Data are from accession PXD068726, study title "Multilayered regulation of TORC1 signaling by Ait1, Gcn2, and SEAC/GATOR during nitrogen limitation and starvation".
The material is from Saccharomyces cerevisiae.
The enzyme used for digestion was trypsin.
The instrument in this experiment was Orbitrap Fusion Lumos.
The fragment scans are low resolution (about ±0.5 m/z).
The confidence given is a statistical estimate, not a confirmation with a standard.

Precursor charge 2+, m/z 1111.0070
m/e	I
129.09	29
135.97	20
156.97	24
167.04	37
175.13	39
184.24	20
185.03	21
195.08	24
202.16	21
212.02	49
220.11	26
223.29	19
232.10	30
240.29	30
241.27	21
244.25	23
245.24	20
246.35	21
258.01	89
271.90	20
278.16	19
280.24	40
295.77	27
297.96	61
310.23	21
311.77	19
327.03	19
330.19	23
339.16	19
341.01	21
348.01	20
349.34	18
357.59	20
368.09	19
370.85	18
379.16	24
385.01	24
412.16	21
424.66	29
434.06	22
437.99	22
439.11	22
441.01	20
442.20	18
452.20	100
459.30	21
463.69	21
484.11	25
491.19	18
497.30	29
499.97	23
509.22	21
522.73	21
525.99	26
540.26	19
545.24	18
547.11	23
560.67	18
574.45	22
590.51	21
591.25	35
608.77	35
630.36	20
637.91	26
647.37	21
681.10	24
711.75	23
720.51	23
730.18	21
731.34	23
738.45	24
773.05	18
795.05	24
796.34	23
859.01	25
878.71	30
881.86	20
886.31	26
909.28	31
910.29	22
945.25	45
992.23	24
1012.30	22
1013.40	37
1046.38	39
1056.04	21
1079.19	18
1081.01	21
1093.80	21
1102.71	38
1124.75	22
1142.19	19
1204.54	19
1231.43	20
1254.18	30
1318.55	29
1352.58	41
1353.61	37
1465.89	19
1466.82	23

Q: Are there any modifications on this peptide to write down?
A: The answer is no.

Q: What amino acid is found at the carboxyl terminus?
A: R (arginine).

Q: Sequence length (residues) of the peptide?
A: It contains 19 residues.

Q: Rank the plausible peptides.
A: QESNPSILNNNTNNNDNYR
Confidence: near certain, 99%

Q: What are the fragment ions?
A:
175.13 y1
452.20 y3
909.28 y7
1352.58 y11
881.86 y15^2
258.01 b2
459.30 b4
327.03 b3-18
135.97 imm Y
910.29 y7 M+1
1353.61 y11 M+1